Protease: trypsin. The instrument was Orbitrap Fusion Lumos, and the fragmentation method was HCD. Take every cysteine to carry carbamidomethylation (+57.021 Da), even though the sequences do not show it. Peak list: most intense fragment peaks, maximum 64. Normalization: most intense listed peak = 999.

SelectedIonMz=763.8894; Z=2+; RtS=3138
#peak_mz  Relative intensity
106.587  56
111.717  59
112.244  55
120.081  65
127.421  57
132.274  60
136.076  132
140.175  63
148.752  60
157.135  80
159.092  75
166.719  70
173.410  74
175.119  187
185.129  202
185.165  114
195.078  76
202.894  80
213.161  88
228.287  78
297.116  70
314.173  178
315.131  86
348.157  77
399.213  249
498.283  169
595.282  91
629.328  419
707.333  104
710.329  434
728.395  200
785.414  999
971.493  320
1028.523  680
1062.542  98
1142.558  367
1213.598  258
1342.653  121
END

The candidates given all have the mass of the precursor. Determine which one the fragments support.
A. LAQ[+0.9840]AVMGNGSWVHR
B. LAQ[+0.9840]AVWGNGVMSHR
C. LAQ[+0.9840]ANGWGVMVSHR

C, i.e. LAQ[+0.9840]ANGWGVMVSHR.

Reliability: 0.99
Fragment matches: 157.14 = a2, 159.09 = immonium W, 175.12 = y1, 185.13 = b2, 314.17 = b3, 315.13 = int(Q[+0.9840]AN), 399.21 = y3, 498.28 = y4, 629.33 = y5, 707.33 = y13^2, 728.40 = y6, 785.41 = y7, 971.49 = y8, 1028.52 = y9, 1142.56 = y10, 1213.60 = y11, 1342.65 = y12